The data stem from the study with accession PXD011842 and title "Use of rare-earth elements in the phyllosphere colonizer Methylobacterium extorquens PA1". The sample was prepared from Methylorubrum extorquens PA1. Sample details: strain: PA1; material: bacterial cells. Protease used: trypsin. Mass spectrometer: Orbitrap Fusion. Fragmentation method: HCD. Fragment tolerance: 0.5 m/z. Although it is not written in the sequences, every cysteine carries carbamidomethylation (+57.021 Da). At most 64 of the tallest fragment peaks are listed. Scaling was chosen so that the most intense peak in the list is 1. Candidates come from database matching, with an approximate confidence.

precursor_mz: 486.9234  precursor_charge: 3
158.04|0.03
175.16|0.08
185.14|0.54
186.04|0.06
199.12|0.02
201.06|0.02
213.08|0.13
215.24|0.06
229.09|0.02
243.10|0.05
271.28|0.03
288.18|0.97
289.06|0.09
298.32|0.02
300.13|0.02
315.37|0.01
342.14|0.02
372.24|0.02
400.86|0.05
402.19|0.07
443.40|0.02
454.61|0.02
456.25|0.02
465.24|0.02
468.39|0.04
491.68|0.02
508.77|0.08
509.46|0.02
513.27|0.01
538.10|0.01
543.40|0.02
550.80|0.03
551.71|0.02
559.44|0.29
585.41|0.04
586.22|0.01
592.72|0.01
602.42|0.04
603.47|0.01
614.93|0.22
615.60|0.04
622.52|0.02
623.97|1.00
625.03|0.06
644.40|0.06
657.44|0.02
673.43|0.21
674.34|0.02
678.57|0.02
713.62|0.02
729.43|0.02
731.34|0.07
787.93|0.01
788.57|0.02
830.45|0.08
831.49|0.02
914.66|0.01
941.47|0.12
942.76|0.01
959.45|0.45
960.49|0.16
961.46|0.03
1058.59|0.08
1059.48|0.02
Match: LVETSERPSGDLR - 0.99
Monoisotopic mass: 1457.7474 Da | Precursor error: +0.7 ppm | Cleavages seen: 9 of 12 | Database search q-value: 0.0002 | Protein: LysR family transcriptional regulator (BK022_18770, A0A1S1NXM7) | Position in protein: 82-94 | Taxon: Methylorubrum extorquens | Observed mass: 1457.748 Da
Identified fragments:
mz,ion
175.16,y1+
288.18,y2+
644.40,y6+
400.86,y7++
465.24,y8++
508.77,y9++
559.44,y10++
623.97,y11++
673.43,y12++
213.08,b2+
158.04,y1-NH3+
271.28,y2-NH3+
614.93,y11-H2O++
185.14,a2+